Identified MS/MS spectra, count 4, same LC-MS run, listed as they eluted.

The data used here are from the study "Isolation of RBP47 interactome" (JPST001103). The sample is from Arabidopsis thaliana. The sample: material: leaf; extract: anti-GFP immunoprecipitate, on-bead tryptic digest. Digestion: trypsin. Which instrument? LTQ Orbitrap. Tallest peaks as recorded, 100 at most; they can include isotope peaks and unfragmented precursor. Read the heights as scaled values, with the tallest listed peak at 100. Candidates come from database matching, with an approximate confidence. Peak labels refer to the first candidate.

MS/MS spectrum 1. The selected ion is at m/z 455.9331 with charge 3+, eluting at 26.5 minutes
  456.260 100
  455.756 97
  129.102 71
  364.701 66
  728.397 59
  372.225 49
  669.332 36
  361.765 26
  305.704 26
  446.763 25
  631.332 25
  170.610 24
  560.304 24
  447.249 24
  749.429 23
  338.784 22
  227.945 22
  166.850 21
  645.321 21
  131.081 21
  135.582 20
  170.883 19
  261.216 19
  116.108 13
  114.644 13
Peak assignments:
y3 372.225
y5 560.304
y7 728.397
y7++ 364.701
y1-H2O 129.102
Candidates, best first:
1. KAKPAAAPASTPQK [fairly high, 90%]

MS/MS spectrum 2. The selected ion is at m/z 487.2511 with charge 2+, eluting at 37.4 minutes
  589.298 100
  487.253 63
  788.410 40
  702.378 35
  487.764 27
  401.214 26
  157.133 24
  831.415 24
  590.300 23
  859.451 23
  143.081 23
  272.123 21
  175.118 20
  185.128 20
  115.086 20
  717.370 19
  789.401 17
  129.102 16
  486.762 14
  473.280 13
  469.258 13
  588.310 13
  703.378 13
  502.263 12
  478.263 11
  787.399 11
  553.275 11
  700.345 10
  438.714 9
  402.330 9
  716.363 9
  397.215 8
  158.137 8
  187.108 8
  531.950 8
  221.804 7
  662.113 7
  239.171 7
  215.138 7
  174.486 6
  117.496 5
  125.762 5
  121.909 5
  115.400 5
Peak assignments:
y1 175.118
y3 401.214
y4 502.263
y5 589.298
y6 702.378
y7 831.415
b2 143.081
b3 272.123
a2 115.086
precursor++ 487.253
y5 M+1 590.300
y6 M+1 703.378
Candidates, best first:
1. AAEISTPER [high, 99%]

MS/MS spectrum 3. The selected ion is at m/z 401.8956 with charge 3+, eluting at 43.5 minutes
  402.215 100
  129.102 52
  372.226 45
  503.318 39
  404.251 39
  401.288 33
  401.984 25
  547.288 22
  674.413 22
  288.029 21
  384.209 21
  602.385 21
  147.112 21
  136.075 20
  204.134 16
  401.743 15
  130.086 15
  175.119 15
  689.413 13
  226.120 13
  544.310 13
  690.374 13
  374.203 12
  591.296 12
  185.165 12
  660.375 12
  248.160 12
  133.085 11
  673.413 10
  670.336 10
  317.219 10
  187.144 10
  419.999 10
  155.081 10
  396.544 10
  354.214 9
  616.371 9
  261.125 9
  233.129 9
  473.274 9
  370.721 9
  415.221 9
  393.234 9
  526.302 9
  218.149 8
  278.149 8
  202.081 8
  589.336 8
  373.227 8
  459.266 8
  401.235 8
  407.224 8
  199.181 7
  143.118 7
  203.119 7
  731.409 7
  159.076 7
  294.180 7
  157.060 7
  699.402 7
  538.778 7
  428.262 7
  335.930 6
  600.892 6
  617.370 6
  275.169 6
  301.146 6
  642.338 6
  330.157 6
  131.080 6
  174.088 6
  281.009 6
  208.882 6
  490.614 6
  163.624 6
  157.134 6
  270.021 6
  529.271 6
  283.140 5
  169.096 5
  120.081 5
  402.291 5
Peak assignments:
y1 147.112
y2 218.149
y3 275.169
y4 372.226
y5 473.274
y6 544.310
y9++ 459.266
b2 159.076
b5 547.288
b6 660.375
b7 731.409
y1-H2O 129.102
y1-NH3 130.086
y4-H2O 354.214
y6-H2O 526.302
b5-H2O 529.271
a2 131.080
int PGA 226.120
imm(Y) 136.075
y4 M+1 373.227
Candidates, best first:
1. SAKPYLATPGAK [high, 99%]

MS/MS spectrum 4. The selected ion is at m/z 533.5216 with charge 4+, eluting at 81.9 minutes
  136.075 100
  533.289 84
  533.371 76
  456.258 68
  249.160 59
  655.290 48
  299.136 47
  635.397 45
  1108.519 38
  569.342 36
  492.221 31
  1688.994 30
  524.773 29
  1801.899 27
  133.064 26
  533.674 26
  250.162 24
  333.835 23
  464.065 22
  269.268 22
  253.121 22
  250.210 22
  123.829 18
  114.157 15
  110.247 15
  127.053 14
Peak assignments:
y4 492.221
y5 655.290
y9 1108.519
b4 456.258
b5 569.342
imm(Y) 136.075
Candidates, best first:
1. RVEAIYYKPQEVYDAMR [fairly high, 90%]